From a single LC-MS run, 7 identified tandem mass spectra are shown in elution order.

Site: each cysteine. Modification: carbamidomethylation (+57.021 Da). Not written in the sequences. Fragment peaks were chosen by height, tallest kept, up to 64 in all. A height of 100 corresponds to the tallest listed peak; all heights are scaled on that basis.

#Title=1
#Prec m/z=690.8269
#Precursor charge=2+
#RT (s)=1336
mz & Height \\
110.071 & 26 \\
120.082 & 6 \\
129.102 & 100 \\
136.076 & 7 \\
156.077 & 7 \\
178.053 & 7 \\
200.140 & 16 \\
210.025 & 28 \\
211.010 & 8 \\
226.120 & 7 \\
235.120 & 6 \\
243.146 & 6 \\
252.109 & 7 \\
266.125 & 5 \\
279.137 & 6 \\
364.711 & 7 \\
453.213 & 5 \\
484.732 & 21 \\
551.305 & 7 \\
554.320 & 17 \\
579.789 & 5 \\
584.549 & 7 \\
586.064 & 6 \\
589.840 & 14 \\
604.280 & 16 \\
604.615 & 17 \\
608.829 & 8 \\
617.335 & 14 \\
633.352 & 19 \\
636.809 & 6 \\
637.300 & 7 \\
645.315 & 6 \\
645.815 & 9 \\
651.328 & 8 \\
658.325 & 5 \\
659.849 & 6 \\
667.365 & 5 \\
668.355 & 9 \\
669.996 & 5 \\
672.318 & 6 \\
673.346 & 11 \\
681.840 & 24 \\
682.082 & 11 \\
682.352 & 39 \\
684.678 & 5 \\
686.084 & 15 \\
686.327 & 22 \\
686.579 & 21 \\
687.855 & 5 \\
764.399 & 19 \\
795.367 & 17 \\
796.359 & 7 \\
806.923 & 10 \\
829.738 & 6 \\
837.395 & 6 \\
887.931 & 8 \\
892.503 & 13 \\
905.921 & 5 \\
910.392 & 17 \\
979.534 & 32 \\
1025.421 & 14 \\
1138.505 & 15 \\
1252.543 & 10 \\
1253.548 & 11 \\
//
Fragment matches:
910.39  y8+
795.37  y7+
1138.51  y10+
1025.42  y9+
1253.55  y11+ 13C
1252.54  y11+
226.12  b2-NH3+
136.08  Y immonium
637.30  y5+
243.15  b2+
279.14  y2+
Possible peptides:
1. KNIDDGTSDRPY: good, 90%
Chemical formula: C57H89N17O23
Monoisotopic mass: 1379.6317 Da
Backbone bonds with an ion: 7 of 11
Protein: Large ribosomal subunit protein eL27 (RPL27, P61353)
Residues the ladder does not order: G6-T7, S8-R10, P11-Y12

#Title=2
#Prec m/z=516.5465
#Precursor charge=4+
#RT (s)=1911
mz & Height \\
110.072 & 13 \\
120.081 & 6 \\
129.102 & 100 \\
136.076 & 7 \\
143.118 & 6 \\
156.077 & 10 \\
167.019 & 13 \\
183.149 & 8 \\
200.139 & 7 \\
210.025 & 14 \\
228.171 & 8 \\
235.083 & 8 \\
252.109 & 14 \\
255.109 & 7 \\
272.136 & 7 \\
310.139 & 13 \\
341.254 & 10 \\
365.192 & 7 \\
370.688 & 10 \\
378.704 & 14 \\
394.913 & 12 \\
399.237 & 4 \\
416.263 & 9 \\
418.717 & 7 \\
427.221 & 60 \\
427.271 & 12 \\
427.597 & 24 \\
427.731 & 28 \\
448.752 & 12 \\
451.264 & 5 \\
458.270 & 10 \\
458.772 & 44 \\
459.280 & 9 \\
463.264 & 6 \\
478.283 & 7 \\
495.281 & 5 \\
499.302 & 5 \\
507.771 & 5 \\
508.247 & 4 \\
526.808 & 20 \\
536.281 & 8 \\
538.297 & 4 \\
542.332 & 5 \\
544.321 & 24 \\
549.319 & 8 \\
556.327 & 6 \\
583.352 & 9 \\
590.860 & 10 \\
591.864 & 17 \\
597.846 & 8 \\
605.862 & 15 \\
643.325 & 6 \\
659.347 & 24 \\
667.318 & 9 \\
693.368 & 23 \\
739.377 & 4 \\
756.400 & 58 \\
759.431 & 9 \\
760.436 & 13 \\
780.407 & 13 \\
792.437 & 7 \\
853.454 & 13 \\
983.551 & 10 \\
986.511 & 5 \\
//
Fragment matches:
756.40  y6+
659.35  y5+
544.32  y4+
605.86  b11++
378.70  y6++
853.45  y7+
760.44  b14++
310.14  PPD internal
416.26  y3+
549.32  b10++
228.17  b2+
418.72  y7-NH3++
739.38  y6-NH3+
399.24  y3-NH3+
Possible peptides:
1. VKAKIQDKEGIPPDQQRL: good, 90%
Chemical formula: C90H155N27O28
Monoisotopic mass: 2062.1535 Da
Backbone bonds with an ion: 7 of 17
Residues the ladder does not order: V1-K2, A3-G10, Q16-L18

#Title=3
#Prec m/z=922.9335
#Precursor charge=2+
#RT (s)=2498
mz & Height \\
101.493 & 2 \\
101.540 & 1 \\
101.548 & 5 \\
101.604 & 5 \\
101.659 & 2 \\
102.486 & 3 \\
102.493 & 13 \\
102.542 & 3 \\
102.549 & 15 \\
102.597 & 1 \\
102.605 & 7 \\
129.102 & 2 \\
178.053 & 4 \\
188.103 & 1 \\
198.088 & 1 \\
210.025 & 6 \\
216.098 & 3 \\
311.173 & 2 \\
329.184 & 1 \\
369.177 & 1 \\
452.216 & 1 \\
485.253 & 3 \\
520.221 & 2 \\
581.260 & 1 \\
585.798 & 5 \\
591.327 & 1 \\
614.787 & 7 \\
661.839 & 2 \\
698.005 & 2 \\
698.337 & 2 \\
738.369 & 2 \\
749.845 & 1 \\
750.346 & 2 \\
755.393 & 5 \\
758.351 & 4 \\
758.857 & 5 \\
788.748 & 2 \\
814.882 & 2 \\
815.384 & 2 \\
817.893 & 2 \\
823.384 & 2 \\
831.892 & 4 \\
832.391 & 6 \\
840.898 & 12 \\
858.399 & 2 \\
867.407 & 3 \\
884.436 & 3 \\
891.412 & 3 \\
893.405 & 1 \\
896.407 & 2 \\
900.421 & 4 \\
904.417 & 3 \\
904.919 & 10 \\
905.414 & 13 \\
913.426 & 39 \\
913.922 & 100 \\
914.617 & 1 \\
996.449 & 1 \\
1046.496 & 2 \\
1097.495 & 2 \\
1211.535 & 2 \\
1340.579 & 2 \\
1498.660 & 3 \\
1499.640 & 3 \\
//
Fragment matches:
913.92  prec-NH3++
913.43  prec-H2O++
614.79  y9++
832.39  b14++ 13C
755.39  y5+
758.86  b13++ 13C
758.35  b13++
831.89  b14++
884.44  y6+
485.25  y3+
1498.66  b13-NH3+
867.41  y6-NH3+
216.10  b2+
815.38  y13++ 13C
1211.54  y9-NH3+
738.37  y5-NH3+
858.40  y14++
814.88  y13++
1340.58  y10-NH3+
823.38  b14-NH3++
311.17  b3-H2O+
1097.50  y8-NH3+
750.35  b13-NH3++ 13C
198.09  b2-H2O+
749.85  b13-NH3++
329.18  b3+
996.45  y7-NH3+
369.18  b4-NH3+
188.10  a2+
Possible peptides:
1. QSIGTENTEENRRFY as its M+1 isotope: firm, 99%
Chemical formula: C77H118N24O29
Monoisotopic mass: 1842.8497 Da
Backbone bonds with an ion: 9 of 14
Protein: Fructose-bisphosphate aldolase A (ALDOA, P04075)
Residues the ladder does not order: G4-E6, N7-E9, N11-R12

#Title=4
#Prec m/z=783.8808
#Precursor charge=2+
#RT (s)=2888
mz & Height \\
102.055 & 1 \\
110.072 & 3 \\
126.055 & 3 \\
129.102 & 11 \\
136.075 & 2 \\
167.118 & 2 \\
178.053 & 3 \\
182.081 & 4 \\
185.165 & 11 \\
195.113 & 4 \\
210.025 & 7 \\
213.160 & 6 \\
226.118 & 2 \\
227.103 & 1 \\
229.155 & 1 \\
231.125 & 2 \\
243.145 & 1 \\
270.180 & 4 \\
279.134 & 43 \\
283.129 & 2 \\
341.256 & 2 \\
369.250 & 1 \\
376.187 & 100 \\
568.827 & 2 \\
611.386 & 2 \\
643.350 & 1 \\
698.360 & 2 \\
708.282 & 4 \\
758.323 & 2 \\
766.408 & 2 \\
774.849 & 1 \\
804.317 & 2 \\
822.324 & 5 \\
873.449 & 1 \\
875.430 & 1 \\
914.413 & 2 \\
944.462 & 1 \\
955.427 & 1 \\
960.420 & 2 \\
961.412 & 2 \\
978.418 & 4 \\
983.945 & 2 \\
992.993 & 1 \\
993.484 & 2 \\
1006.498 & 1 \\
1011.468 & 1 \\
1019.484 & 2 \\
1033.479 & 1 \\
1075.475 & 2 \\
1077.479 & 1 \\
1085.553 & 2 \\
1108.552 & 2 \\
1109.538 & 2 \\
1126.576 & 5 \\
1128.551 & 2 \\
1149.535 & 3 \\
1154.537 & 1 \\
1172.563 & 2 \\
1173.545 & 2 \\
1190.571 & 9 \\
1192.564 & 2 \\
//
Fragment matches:
376.19  y3+
279.13  y2+
185.17  a2+
1190.57  b11+
213.16  b2+
1126.58  b11-CH4SO+
270.18  b3+
182.08  y1+
195.11  PP internal
136.08  Y immonium
1172.56  b11-H2O+
1173.55  b11-NH3+
341.26  a4+
167.12  PP-CO internal
611.39  b6+
243.15  NK internal
102.06  E immonium
227.10  EP internal
873.45  b8+
369.25  b4+
Possible peptides:
1. IVGVNKM[Oxidation]DSTEPPY as its M+1 isotope: firm, 99%
Chemical formula: C68H108N16O24S
Monoisotopic mass: 1564.7443 Da
Backbone bonds with an ion: 8 of 13
Residues the ladder does not order: I1-V2, N5-K6, M7-D8, S9-E11

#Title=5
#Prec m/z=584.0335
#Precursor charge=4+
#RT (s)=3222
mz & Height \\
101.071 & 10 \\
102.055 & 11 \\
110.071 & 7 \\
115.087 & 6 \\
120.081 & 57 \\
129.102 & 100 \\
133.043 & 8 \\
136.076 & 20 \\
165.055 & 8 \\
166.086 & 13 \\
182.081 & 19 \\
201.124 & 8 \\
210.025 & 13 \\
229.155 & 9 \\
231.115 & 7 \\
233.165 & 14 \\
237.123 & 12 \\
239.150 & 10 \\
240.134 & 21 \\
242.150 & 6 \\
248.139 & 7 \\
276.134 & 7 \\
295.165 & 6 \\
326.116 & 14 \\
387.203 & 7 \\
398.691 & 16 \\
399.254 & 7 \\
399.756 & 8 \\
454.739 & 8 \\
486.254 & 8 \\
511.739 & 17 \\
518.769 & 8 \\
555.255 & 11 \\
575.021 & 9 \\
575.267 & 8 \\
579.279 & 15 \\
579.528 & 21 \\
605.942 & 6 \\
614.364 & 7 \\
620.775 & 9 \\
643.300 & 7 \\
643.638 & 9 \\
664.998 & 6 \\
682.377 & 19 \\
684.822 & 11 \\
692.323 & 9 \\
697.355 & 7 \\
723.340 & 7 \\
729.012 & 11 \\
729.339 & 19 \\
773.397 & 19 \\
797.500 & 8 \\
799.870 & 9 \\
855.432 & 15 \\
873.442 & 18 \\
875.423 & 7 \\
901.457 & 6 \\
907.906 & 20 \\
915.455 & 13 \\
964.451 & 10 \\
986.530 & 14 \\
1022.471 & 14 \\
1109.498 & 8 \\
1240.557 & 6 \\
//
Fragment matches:
120.08  b2-H2O++
579.53  prec-NH3++++ 13C
240.13  b2-NH3+
907.91  y15++
511.74  y8++
398.69  y6++
579.28  prec-NH3++++
326.12  y2+
1022.47  y8+
166.09  y1+
102.06  E immonium
555.26  y9++
684.82  y11++
101.07  Q immonium
964.45  y16++
239.15  b2-H2O+
620.78  y10++
643.64  y16+++ 13C
799.87  y13++
692.32  y17+++
1109.50  y9+
133.04  C(cam) immonium
387.20  b3-NH3+
643.30  y16+++
Possible peptides:
1. KQFLSETEKMSPEDRAKCF as its M+2 isotope: firm, 99%
Chemical formula: C100H159N27O33S2
Monoisotopic mass: 2330.1035 Da
Backbone bonds with an ion: 11 of 18
Protein: Ubiquitin carboxyl-terminal hydrolase isozyme L1 (UCHL1, P09936)
Residues the ladder does not order: K1-Q2, S5-E6, T7-E8, P12-E13, D14-K17

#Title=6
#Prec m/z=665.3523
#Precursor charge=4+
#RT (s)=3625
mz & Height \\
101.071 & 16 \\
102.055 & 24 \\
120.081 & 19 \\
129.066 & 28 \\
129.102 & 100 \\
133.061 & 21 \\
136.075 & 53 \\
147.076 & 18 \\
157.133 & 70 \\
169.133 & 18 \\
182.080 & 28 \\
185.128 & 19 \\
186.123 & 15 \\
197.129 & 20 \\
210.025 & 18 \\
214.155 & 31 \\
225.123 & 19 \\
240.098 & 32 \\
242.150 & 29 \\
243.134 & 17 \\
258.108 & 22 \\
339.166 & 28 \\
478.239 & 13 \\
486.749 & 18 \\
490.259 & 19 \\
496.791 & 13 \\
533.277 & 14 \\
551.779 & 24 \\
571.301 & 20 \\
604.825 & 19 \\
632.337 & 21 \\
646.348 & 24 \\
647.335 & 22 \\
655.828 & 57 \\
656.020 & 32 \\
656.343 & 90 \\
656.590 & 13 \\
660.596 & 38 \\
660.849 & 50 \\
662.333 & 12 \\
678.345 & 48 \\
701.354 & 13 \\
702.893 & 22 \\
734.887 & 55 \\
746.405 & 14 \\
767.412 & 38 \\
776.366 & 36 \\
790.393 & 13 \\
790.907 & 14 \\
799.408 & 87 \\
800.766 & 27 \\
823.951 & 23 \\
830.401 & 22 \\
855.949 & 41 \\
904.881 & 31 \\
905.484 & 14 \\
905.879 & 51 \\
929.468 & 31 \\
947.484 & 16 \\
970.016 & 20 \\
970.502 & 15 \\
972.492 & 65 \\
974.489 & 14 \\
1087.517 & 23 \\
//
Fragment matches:
799.41  y14++
734.89  y13++
136.08  Y immonium
660.85  prec-H2O++++ 13C
678.35  y12++
855.95  y15++
767.41  y14-CH4SO++
660.60  prec-H2O++++
240.10  b2-H2O+
929.47  b8-H2O+
800.77  y21+++
102.06  a1+
646.35  y12-CH4SO++
823.95  y15-CH4SO++
258.11  b2+
830.40  b7-H2O+
604.83  y11++
120.08  F immonium
490.26  y13+++
101.07  Q immonium
947.48  b8+
746.41  y20+++
905.48  y16++
533.28  y14+++
496.79  y9++
701.35  b6-H2O+
Possible peptides:
1. EQYGKIEVIEIM[Oxidation]TDRGSGKKRGF as its M+1 isotope: good, 90%
Chemical formula: C115H189N33O37S
Monoisotopic mass: 2656.3643 Da
Backbone bonds with an ion: 9 of 22
Residues the ladder does not order: E1-Q2, G4-E7, T13-D14, R15-F23

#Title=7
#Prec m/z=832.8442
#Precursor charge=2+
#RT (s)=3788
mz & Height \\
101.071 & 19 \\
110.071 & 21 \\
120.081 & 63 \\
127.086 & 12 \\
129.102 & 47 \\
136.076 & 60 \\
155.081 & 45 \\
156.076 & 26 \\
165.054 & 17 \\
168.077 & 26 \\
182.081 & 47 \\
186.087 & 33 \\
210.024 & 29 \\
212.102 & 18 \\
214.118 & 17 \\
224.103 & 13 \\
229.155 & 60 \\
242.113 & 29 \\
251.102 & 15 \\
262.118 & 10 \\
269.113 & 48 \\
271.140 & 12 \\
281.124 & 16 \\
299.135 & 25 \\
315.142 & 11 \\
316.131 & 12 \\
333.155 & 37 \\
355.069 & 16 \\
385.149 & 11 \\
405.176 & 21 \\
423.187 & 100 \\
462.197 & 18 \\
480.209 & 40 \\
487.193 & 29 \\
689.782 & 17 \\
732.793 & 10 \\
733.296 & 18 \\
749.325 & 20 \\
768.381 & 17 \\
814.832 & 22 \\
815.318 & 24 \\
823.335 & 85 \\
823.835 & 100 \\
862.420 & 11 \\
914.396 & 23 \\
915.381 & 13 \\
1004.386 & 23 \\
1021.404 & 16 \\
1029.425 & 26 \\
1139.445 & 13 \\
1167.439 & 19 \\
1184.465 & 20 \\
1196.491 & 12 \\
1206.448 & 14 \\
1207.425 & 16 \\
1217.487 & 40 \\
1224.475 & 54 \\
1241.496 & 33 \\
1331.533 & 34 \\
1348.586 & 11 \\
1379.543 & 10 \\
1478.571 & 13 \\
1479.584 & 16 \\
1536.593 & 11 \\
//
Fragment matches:
823.84  prec-NH3++
423.19  y4+
823.34  prec-H2O++
120.08  F immonium
136.08  Y immonium
1224.48  b11-NH3+
269.11  y2+
182.08  y1+
155.08  GP internal
480.21  y5+
1217.49  y11+
333.16  b3+
1331.53  y12+
186.09  b2+
1241.50  b11+
242.11  PGS internal
487.19  b5-NH3+
1029.43  y9+
168.08  b2-H2O+
299.14  GPGS internal
914.40  y8+
1004.39  b9-NH3+
405.18  y4-H2O+
101.07  a1+
733.30  b14-NH3++
462.20  y5-H2O+
212.10  GPG internal
689.78  b13-NH3++
1021.40  b9+
251.10  y2-H2O+
224.10  PGS-H2O internal
127.09  GP-CO internal
316.13  b3-NH3+
315.14  b3-H2O+
732.79  b14-H2O++
262.12  FN internal
Possible peptides:
1. QGFNGMDRDYGPGSY as its M+1 isotope: firm, 99%
Chemical formula: C71H98N20O25S
Monoisotopic mass: 1662.6733 Da
Backbone bonds with an ion: 10 of 14
Protein: DBIRD complex subunit ZNF326 (ZNF326, Q5BKZ1)
Residues the ladder does not order: Q1-G2, G5-M6, R8-D9, P12-G13

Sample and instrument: This sample is of Homo sapiens origin. Protein digestion was performed with chymotrypsin. The peptide ions were fragmented by HCD; the mass spectrometer was Q Exactive Plus.